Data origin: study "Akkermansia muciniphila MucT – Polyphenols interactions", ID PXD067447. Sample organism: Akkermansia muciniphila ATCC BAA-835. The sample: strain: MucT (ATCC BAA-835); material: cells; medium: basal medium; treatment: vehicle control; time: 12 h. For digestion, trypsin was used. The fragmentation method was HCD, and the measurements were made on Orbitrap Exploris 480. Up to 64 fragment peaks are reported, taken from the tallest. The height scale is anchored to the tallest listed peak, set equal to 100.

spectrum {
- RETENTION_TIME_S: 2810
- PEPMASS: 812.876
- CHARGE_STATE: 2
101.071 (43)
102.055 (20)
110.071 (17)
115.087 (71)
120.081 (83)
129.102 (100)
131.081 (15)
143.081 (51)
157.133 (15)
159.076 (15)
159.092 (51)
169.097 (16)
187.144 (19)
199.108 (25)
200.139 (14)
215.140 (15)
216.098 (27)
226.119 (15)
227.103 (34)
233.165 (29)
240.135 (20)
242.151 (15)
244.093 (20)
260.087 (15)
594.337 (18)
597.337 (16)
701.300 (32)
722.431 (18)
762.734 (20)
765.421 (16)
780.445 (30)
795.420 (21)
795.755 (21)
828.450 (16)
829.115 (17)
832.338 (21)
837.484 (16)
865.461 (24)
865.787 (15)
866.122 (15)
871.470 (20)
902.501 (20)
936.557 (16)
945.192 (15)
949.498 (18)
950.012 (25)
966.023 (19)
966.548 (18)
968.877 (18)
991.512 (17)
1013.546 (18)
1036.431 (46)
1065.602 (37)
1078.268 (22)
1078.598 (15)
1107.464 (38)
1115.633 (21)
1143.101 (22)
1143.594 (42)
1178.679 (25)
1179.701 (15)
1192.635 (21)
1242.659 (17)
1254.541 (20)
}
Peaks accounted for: y6 701.300, y7 832.338, y9 1036.431, y10 1107.464, y11 1254.541, a2 157.133, F immonium 120.081, W immonium 159.092
ID: LAWFAGFMPCDNPR (90%)
Calculated mass: 1623.7326 Da; Intensity explained: 19%; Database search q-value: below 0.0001; Species: Akkermansia muciniphila